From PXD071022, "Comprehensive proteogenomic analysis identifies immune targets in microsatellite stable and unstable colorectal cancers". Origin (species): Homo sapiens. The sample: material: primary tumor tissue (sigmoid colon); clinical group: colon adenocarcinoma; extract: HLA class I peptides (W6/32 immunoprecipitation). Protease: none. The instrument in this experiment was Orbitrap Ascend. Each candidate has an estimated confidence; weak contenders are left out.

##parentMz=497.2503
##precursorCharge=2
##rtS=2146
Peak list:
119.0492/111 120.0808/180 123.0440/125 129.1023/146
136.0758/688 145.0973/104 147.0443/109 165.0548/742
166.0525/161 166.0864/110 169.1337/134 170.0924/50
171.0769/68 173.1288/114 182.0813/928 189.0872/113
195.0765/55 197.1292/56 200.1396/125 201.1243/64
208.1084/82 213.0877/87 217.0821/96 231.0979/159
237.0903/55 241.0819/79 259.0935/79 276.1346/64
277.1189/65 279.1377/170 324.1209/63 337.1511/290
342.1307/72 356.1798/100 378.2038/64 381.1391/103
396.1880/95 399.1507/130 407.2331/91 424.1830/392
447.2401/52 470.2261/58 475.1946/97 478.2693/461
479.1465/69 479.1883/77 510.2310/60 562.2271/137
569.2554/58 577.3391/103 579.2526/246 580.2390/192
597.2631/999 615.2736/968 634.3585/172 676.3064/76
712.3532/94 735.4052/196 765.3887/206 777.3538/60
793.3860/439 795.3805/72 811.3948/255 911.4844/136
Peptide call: EETGVAKM[Oxidation]L
Probability correct: 0.90
Modifications: oxidation on M8
Molecular formula: C41H72N10O16S
Theoretical neutral mass: 992.4848 Da
Intensity explained: 15%
Taxon: Homo sapiens
Observed mass: 992.486 Da
Stretches of unproven order: M8-L9
Matched peaks: 478.2693 is y4; 735.4052 is y7; 634.3585 is y6; 279.1377 is y2; 231.0979 is a2; 399.1507 is b4-H2O; 577.3391 is y5; 407.2331 is y3; 241.0819 is b2-H2O; 259.0935 is b2; 342.1307 is b3-H2O; 569.2554 is b6-H2O